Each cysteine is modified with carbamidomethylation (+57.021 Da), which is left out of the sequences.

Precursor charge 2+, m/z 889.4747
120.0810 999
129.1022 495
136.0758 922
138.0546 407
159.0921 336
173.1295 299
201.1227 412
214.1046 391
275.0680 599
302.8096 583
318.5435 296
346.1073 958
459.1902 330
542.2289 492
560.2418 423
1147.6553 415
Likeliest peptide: (fo)-DMALTAFVLISLQEAK [0.40]
Precursor neutral mass: 1776.935 Da
Marked peaks: 1147.66 y10 | 275.07 b2 | 346.11 b3 | 459.19 b4 | 560.24 b5 | 129.10 y1-H2O | 201.12 y2-NH3 | 542.23 b5-H2O | 120.08 immonium F

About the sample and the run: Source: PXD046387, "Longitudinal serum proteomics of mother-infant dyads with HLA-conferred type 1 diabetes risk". Species: Homo sapiens. Conditions of this sample: material: serum; clinical group: HLA-conferred type 1 diabetes risk; time: time of delivery. Proteins were subjected to digestion with trypsin. How were the spectra acquired? On Q Exactive HF, using HCD.